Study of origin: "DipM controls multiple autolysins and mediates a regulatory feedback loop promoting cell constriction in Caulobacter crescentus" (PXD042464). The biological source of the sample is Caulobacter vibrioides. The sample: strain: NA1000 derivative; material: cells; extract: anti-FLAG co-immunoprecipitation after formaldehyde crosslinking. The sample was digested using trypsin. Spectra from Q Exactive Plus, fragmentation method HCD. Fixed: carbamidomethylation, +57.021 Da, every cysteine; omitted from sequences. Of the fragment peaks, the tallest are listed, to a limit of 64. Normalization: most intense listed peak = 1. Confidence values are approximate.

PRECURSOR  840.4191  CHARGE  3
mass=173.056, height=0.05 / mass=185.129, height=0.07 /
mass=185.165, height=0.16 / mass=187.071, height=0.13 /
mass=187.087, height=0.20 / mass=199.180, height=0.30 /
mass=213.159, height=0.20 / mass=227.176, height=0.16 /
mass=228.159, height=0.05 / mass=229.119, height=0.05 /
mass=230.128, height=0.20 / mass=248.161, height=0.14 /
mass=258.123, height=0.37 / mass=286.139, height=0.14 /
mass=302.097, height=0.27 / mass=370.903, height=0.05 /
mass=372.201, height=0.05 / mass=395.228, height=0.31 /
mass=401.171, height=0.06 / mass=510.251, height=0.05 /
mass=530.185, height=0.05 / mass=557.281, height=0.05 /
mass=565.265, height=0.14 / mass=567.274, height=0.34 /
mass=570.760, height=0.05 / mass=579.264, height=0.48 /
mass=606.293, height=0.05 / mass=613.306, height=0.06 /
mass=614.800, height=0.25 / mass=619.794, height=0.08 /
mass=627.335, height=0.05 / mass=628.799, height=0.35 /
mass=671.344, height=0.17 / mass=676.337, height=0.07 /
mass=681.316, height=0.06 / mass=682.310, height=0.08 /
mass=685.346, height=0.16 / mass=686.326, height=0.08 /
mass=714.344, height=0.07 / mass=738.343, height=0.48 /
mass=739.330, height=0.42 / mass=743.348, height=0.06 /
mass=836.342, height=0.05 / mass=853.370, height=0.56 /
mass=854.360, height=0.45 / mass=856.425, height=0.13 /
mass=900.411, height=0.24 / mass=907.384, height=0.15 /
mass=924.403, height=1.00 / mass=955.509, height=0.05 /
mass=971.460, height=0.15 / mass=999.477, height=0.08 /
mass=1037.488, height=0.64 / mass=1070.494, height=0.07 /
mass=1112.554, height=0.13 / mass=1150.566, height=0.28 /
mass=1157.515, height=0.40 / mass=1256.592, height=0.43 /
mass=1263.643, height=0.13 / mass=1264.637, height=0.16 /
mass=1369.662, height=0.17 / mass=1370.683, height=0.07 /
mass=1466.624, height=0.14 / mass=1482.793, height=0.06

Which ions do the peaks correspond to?
173.056: internal DG
185.129: internal IA
185.165: internal VL-28
187.071: internal GE
199.180: internal LL-28
213.159: internal VL
227.176: internal LL
229.119: internal ID
230.128: a2
248.161: y2
258.123: b2
286.139: internal GID
302.097: internal DGE
372.201: internal WGK
395.228: y3
510.251: y4
567.274: y5
570.760: b11-17(2+)
579.264: b11(2+)
619.794: b12-18(2+)
628.799: b12(2+)
676.337: b13-18(2+)
681.316: y6
685.346: b13(2+)
686.326: b6
738.343: y7
743.348: b7
836.342: y8-17
853.370: y8
856.425: b8
907.384: y9-17
924.403: y9
971.460: b9
1037.488: y10
1150.566: y11
1157.515: b11
1256.592: b12
1263.643: y12
1264.637: y12 M+1
1369.662: b13

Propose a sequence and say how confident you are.
AWGKDQGIDGEVLLIADGNGDFTK
Confidence in the match: near certain, 99%

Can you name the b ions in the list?
b2, b6, b7, b8, b9, b11, b12 and b13.